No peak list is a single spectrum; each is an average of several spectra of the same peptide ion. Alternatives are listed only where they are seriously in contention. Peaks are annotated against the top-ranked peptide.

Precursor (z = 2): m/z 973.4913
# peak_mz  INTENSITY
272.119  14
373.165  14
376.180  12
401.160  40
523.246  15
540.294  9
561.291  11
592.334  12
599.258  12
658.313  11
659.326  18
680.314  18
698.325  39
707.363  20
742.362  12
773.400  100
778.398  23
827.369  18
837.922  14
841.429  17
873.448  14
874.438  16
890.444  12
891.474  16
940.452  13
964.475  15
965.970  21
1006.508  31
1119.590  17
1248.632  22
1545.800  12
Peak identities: 592.33 = y5 | 707.36 = y6 | 778.40 = y7 | 891.47 = y8 | 1006.51 = y9 | 1119.59 = y10 | 1248.63 = y11 | 1545.80 = y14 | 773.40 = y14++ | 837.92 = y15++ | 873.45 = y16++ | 272.12 = b3 | 401.16 = b4 | 599.26 = b6 | 698.33 = b7 | 827.37 = b8 | 940.45 = b9 | 680.31 = b7-H2O | 373.17 = a4 | 964.48 = parent-H2O++ | 540.29 = PTVEI internal
Proposed peptide: AEAEPTVEIDLADAQVFK - 0.99
Formula: C86H136N20O31 | Calculated monoisotopic mass: 1944.9680 Da | Intensity explained: 77% | Backbone bonds with an ion: 11 of 17

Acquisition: The sample was taken from Zea mays. How were the ions fragmented? By CID.